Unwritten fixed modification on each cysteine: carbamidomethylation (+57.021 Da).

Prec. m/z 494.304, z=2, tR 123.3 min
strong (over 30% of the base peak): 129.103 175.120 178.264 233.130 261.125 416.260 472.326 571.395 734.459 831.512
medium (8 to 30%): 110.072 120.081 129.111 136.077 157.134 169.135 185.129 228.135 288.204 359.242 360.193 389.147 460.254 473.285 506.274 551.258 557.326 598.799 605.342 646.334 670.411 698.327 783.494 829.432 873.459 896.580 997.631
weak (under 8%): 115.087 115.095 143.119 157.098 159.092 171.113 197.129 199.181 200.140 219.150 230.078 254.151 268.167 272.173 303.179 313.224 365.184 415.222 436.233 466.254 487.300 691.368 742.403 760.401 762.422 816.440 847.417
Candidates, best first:
1) GVPYVLALR, 99%
Elemental formula: C47H78N12O11; Calculated monoisotopic mass: 986.5913 Da; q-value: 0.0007; From protein: Probable transcriptional regulator protein, LacI family (RHE_CH03150, Q2K5H0); Location: 151-159; Organism: Rhizobium etli; Measured neutral mass: 986.593 Da
Matched peaks:
416.260,y7²⁺
571.395,y5
734.459,y6
233.130,internal PY-CO
831.512,y7
261.125,internal PY
472.326,y4
175.120,y1
129.103,a2
157.134,internal LA-CO
360.193,internal VPY
185.129,internal LA
288.204,y2
359.242,y3
136.077,imm Y
169.135,internal VP-CO
157.098,b2
197.129,internal VP
254.151,b3
Probably mixed in: LGGLWGLDR [z=2] - b2 171.113, b3 228.135, y4 460.254, y5 646.334, y7 816.440, y8 873.459

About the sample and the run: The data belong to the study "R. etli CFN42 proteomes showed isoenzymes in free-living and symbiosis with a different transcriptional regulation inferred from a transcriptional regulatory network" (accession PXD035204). The specimen is from Rhizobium etli CFN 42. Sample conditions: strain: CFN42; material: bacteroids from root nodules; setting: symbiosis with Phaseolus vulgaris; time: 18 days post-inoculation. Proteolysis: trypsin. The peptide ions were fragmented by HCD; the mass spectrometer was LTQ.